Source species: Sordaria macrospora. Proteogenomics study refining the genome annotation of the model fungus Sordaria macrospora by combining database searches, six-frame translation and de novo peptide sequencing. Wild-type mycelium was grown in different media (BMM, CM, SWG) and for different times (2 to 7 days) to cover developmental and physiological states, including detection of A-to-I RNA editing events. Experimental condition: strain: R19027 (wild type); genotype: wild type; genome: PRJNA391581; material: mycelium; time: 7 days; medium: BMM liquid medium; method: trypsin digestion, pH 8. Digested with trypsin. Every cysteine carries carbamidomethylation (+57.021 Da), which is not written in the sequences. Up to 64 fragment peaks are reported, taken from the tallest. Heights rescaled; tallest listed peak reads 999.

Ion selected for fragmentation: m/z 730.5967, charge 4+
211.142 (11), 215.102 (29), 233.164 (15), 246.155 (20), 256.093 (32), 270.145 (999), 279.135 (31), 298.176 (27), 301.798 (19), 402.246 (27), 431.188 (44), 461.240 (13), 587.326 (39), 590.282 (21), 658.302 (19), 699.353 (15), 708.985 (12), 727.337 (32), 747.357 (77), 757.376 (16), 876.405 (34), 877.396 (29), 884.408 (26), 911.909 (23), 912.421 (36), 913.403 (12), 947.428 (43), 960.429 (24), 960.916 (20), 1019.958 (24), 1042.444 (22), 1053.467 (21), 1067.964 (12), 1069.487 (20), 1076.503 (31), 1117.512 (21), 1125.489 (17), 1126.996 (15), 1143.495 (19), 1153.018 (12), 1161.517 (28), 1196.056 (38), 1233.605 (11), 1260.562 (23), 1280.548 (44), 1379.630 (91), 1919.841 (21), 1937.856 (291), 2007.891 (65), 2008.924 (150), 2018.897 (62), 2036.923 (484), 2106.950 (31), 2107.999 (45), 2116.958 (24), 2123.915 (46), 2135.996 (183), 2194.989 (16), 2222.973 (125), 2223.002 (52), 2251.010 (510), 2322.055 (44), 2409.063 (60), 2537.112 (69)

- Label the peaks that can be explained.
  y3 = 270.145, y25 3+ = 912.421, b3 = 298.176, b4 = 461.240, b5 = 590.282, b6 = 727.337, b8 = 913.403, b9 = 1042.444, b10 = 1143.495, b11 = 1280.548, b12 = 1379.630, b16 2+ = 911.909, b17 = 1937.856, b18 = 2036.923, b19 = 2135.996, b20 = 2251.010, b21 = 2322.055, b21 2+ = 1161.517, b22 = 2409.063, b23 = 2537.112, b10-H2O = 1125.489, b17-H2O = 1919.841, b17-H2O 2+ = 960.429, b17-NH3 2+ = 960.916, b18-H2O = 2018.897, b20-NH3 2+ = 1117.512, b21-NH3 2+ = 1153.018, b22-H2O 2+ = 1196.056, b23-NH3 2+ = 1260.562, a18 = 2008.924, a19 = 2107.999, int PL = 211.142, int DV = 215.102

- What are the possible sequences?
  SPLYEHGEETHVKEADDVVDASQLPPG (99%)

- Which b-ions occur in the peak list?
  b3, b4, b5, b6, b8, b9, b10, b11, b12, b16, b17, b18, b19, b20, b21, b22 and b23.

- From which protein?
  ACT domain-containing protein (SMACR_02388, A0A8S8ZRP7), residues 292 to 318.